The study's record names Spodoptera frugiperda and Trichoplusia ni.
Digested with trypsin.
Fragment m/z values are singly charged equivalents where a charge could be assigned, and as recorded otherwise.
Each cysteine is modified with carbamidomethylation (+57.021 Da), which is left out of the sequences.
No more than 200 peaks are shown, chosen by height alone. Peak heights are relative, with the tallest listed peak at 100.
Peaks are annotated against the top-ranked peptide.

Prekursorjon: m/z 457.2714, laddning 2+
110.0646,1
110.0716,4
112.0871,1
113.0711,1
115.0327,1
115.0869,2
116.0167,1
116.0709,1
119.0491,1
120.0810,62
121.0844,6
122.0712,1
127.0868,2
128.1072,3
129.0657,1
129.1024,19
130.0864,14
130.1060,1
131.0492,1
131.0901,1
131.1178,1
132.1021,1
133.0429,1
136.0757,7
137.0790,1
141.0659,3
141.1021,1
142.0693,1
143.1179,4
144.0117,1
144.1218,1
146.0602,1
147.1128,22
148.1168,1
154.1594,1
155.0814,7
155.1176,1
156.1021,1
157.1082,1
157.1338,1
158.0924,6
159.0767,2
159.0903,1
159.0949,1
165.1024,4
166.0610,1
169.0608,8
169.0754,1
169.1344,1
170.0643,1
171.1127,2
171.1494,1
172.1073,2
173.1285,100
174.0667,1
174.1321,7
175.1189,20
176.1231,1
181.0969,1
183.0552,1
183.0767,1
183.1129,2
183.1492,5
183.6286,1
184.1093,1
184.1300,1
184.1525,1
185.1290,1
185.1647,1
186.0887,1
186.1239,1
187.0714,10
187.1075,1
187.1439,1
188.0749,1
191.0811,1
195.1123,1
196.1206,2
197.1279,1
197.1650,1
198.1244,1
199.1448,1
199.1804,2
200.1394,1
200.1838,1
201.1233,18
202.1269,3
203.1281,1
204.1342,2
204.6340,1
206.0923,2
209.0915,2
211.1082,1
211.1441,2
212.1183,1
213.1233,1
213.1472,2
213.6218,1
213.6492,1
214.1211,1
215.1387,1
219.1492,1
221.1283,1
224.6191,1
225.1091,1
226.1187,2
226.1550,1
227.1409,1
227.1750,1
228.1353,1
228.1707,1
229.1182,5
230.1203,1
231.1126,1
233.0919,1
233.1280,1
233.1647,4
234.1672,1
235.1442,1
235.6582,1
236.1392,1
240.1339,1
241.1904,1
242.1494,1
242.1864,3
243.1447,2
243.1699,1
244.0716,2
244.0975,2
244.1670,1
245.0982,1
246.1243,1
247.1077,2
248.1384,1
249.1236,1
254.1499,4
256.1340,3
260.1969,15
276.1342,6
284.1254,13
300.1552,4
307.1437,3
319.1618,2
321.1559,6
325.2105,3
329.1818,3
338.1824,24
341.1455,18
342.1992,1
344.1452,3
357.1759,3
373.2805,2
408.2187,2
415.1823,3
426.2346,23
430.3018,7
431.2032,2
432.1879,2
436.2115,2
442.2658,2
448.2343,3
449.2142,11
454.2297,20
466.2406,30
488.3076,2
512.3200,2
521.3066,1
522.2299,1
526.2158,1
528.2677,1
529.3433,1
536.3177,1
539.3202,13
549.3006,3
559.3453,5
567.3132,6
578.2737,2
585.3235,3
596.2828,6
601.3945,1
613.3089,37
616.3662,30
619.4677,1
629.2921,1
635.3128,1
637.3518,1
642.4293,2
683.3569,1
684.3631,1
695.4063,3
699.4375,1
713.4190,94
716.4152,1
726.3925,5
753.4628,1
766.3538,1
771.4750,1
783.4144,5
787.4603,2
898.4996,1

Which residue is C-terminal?
It is lysine (K).

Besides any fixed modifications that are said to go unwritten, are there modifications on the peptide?
No, nothing to report.

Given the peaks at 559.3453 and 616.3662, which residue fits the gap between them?
Difference 57.0209, in line with glycine (G) (residue mass 57.0215).

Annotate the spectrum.
a2: 173.1285
y7: 713.4190
y6: 616.3662
y1: 147.1128
internal-PGEGI: 454.2297
y1-H2O: 129.1024
b2: 201.1233
internal-PGEG: 341.1455
y2: 260.1969
y1-NH3: 130.0864
internal-PGE: 284.1254
y4: 430.3018
a2 isotope: 174.1321
internal-PGEGIL: 567.3132
y5: 559.3453
internal-EGI: 300.1552
internal-GEGI: 357.1759
b2 isotope: 202.1269
y2-H2O: 242.1864
y7-H2O: 695.4063
y3: 373.2805
b2-H2O: 183.1129
y1-H2O isotope: 130.1060
y1 isotope: 148.1168
y1-NH3 isotope: 131.0901
y2-NH3: 243.1699
b2 2nd isotope: 203.1281

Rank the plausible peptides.
SLPGEGILK
ID confidence: 99%

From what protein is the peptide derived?
Uridine 5'-monophosphate synthase (SFRICE_006310, A0A2H1V5H1, Spodoptera frugiperda), residues 334 to 342 (not unique: other genes encoding it, 3).

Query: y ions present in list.
y1, y2, y3, y4, y5, y6 and y7.

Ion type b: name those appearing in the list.
b2.

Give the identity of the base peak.
m/z 173.1285 is identified as a2, representing the first 2 residues (SL), charge 1+, minus CO.